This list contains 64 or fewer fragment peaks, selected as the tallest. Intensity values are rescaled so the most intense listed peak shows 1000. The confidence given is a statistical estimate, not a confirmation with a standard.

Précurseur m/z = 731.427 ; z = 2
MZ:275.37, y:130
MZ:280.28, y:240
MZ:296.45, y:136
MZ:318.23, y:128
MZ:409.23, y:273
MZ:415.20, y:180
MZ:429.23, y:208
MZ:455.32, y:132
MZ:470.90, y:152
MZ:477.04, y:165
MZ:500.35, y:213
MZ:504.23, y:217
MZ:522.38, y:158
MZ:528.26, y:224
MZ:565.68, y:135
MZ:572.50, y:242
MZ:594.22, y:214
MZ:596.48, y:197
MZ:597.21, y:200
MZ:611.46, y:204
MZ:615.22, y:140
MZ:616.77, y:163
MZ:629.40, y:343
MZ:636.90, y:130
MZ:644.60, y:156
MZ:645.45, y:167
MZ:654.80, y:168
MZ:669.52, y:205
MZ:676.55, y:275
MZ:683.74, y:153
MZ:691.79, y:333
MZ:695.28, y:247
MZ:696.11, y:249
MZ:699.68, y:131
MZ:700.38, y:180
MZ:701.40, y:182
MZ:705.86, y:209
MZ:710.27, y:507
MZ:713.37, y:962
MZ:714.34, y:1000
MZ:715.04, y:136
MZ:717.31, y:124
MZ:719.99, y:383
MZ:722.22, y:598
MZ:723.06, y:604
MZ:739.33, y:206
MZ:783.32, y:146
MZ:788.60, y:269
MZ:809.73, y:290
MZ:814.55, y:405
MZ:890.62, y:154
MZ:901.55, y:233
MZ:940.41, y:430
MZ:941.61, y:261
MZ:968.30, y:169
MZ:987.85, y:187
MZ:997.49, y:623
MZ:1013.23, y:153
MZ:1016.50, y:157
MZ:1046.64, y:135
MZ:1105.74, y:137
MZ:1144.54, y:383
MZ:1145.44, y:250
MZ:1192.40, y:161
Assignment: GFIFGPSIALALGAK
Match probability: 99%
Theoretical neutral mass: 1460.8391 Da
Marked peaks:
* 940.41 = y10
* 470.90 = y10²⁺
* 997.49 = y11 +G
* 1144.54 = y12 +F
* 629.40 = y13²⁺ +I
* 318.23 = b3 +GFI
* 739.33 = y8-NH3
* 504.23 = b5-H2O
* 722.22 = precursor-H2O²⁺
* 1145.44 = y12 M+1

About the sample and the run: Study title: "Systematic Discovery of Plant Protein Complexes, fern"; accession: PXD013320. Organism: Ceratopteris richardii. Peptides were produced with trypsin as the protease. The mass spectrometer was Orbitrap Fusion. Fragment masses are of low resolution, good to about 0.5 m/z.